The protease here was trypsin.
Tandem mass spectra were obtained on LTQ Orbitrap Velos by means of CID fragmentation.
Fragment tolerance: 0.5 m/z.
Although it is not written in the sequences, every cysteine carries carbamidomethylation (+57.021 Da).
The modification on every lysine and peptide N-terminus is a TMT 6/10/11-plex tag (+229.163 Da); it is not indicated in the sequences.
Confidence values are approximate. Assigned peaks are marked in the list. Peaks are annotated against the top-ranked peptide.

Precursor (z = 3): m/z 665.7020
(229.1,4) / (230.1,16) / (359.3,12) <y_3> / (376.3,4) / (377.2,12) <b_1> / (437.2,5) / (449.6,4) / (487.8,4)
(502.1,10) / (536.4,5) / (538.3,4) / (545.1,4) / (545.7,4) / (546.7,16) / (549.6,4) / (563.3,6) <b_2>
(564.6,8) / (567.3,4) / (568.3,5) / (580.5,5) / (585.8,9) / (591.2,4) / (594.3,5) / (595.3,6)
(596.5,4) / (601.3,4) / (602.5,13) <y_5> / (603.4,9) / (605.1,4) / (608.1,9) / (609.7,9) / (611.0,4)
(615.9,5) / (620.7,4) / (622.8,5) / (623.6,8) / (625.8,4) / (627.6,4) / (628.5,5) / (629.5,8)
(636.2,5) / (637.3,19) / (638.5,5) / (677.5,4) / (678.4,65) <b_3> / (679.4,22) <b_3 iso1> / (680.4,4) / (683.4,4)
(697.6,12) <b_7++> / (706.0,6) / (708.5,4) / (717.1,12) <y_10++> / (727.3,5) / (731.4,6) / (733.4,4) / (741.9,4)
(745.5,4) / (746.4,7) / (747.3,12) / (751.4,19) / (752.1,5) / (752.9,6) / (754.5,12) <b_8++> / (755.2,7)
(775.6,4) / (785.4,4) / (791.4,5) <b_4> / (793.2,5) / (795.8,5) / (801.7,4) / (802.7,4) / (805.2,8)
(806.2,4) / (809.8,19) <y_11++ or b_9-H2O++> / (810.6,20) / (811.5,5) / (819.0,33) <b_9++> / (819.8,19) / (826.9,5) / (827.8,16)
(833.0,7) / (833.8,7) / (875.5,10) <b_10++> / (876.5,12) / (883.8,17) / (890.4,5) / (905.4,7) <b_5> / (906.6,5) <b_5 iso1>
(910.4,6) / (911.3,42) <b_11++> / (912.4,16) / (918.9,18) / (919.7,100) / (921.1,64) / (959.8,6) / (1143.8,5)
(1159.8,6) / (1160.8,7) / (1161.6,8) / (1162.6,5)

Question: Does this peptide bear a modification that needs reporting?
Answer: No, there is none to report.

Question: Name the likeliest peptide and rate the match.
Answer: FWDLNMKNEIAR
ID confidence: secure, 99%

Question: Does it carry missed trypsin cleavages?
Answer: Yes, 1; the enzyme did not cut after K7.